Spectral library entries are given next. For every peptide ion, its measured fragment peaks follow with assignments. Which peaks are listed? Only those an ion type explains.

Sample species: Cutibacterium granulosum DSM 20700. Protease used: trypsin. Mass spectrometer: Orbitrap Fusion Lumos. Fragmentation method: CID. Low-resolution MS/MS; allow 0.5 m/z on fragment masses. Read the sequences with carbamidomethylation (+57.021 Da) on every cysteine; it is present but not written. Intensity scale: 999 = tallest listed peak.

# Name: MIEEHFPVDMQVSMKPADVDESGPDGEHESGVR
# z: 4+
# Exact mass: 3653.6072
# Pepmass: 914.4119
#mass;Relative;ion
418.27;399;y4
435.94;426;y8++
547.32;280;y5
570.49;321;y11++
613.88;271;y12++
640.35;411;b5
684.44;397;y6
685.39;201;y6 13C
729.31;154;b19+++ or b12++
759.42;167;a6
787.41;999;b6
788.43;276;b6 13C
853.43;180;y8-NH3 or y24+++
870.44;505;y8
871.37;183;y8 13C
926.98;109;y18++
983.54;170;b8
991.27;213;y19++ or b27+++
1043.71;188;b18++
1082.53;369;y10
1083.50;278;y10 13C
1098.62;327;b9
1099.75;346;y21++
1139.51;220;y11
1140.50;163;y11 13C
1150.66;246;b20++
1229.59;152;b10
1357.62;158;b11
1456.79;160;b12
1457.75;130;b12 13C
END
Chance of being right: 0.99

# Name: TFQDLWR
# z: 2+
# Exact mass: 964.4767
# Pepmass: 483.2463
#mass;Relative;ion
175.08;49;y1
221.10;627;a2
249.12;331;b2
361.20;92;y2
362.31;21;y2 13C
377.15;75;b3
474.46;144;prec-H2O++
589.35;244;y4
590.39;61;y4 13C
605.29;63;b5
700.42;31;y5-NH3
717.44;999;y5
718.38;291;y5 13C
791.41;30;b6
END
Chance of being right: 0.99

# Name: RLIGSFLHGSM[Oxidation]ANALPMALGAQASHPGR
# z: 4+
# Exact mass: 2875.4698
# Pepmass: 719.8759
#mass;Relative;ion
277.16;125;y5++
329.19;664;y3
462.88;129;b8++
466.29;361;y4
553.37;562;y5
554.28;170;y5 13C
598.45;141;y12++
624.36;414;y6
625.33;120;y6 13C
674.32;93;b6
685.48;345;b20+++
703.48;388;y14++
736.55;478;b14++
752.27;388;y7
787.51;271;b7
793.34;999;b15++
804.86;308;b24+++
823.51;154;y8
880.46;524;y9
881.40;284;y9 13C
907.18;310;b17++
942.80;486;b18++
977.32;94;y20++
993.48;177;y10
1153.73;95;b23-H2O++
1292.71;116;y13
END
Chance of being right: 0.99

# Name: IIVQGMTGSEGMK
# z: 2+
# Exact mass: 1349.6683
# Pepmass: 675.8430
#mass;Relative;ion
227.18;225;b2
326.42;207;b3
446.29;315;y4-H2O
454.33;145;b4
464.26;157;y4
562.93;588;y11++
608.26;237;y6
642.32;187;b6
666.66;999;prec-H2O++
709.40;376;y7
710.42;126;y7 13C
897.41;648;y9
898.43;318;y9 13C
1025.49;295;y10
1026.63;169;y10 13C
1124.58;382;y11
1125.54;270;y11 13C
END
Chance of being right: 0.99

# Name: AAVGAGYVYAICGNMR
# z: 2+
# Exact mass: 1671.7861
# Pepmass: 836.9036
#mass;Relative;ion
370.20;68;b5
477.25;410;y4
478.18;65;y4 13C
562.39;63;a7
572.26;96;b7-H2O
590.32;176;b7
591.23;81;b7 13C
637.38;999;y5
638.43;71;y5 13C
661.44;86;a8
671.36;87;b8-H2O
689.43;342;b8
690.35;114;b8 13C
732.38;84;y6-H2O
750.38;273;y6
751.29;112;y6 13C
821.44;335;y7
822.34;180;y7 13C
852.36;106;b9
923.52;191;b10
924.54;119;b10 13C
984.50;585;y8
985.46;124;y8 13C
1036.60;233;b11
1037.76;89;b11 13C
1083.59;439;y9
1084.58;123;y9 13C
1196.58;170;b12
1197.60;100;b12 13C
1246.66;113;y10
1247.67;77;y10 13C
1303.65;116;y11
1304.66;77;y11 13C
END
Chance of being right: 0.99